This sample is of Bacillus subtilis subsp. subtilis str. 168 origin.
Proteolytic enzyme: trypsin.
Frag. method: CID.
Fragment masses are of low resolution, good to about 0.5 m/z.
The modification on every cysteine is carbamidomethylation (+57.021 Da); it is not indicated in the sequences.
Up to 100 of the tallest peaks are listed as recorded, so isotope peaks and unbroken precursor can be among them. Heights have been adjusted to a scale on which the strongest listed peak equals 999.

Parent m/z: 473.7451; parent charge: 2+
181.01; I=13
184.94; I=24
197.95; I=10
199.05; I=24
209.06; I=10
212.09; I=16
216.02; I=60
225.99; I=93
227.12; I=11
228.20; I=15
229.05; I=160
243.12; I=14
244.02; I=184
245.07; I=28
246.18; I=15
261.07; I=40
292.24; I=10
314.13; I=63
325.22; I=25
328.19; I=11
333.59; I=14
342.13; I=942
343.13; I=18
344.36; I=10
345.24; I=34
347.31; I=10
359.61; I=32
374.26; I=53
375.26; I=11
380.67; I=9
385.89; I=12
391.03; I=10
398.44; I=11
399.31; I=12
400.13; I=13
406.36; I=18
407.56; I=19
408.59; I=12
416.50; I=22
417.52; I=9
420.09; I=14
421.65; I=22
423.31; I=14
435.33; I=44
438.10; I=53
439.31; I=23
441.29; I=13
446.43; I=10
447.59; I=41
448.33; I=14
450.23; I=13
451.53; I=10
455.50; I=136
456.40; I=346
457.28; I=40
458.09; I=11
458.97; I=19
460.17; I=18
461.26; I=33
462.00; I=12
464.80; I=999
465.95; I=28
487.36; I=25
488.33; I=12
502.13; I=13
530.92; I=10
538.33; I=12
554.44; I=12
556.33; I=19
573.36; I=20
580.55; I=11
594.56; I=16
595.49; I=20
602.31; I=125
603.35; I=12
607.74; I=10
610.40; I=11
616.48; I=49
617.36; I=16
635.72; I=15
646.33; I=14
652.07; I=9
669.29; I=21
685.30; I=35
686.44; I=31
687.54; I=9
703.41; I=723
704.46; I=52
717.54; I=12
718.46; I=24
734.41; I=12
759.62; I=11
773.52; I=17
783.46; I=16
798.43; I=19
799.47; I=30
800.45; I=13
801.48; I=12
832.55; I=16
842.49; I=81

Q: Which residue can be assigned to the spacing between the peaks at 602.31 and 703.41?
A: The interval measures 101.10 and matches threonine (T), residue mass 101.05.

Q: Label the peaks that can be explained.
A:
261.07  y(2) +NK
374.26  y(3) +L
487.36  y(4) +L
602.31  y(5) +D
703.41  y(6) +T
244.02  b(2) +NE
345.24  b(3) +T
685.30  y(6)-H2O
225.99  b(2)-H2O
669.29  b(6)-NH3
216.02  a(2)
464.80  precursor-H2O^2+
375.26  y(3) isotope
603.35  y(5) isotope
704.46  y(6) isotope

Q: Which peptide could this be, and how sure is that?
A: NETDLLNK (0.99)

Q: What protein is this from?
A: HTH-type transcriptional regulator ImmR (immR, P96631), residues 71 to 78.

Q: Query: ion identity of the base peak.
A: m/z: 464.80 | Ion: precursor-H2O^2+ | Description: the whole peptide after loss of water

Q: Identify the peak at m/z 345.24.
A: m/z: 345.24 | Ion: b(3) | Description: the first 3 residues (NET), charge 1+